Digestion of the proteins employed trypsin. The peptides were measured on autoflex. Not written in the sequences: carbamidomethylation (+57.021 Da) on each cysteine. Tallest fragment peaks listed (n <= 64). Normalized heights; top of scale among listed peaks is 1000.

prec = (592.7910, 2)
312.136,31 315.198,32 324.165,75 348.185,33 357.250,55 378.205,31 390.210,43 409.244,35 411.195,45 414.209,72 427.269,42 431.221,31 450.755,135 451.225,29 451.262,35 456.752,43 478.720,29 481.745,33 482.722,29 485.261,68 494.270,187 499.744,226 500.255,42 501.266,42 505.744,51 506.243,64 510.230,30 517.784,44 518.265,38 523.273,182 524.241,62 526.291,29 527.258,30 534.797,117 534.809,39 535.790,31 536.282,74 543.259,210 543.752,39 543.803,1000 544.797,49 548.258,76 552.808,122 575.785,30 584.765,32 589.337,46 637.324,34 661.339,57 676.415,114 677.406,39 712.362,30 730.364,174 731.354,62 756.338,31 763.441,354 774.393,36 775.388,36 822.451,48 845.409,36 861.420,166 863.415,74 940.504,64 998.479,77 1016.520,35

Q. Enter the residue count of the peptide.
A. The peptide has 10 residues.

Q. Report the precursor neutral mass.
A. By the relation M = (m/z − 1.00728) × 2, M is 1183.567 Da.

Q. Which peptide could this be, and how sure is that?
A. VSHSHIS[Phospho]PIK
Probability: 99%

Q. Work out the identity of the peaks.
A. parent-H3PO4^2 543.80, y7-H3PO4 763.44, y8^2 499.74, y9^2 543.26, y9-H3PO4^2 494.27, b7-H3PO4 730.36, y7 861.42, y8-H3PO4^2 450.76, y6-H3PO4 676.42, y8 998.48, b5 548.26, b3 324.17, b8-H3PO4^2 414.21, b9-H3PO4 940.50, y4-H2O 506.24, y4 524.24, b6 661.34, y3 357.25, b4 411.20, y6 774.39, y5 637.32, y7^2 431.22

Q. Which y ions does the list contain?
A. y3, y4, y5, y6, y7, y8 and y9.

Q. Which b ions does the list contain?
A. b3, b4, b5 and b6.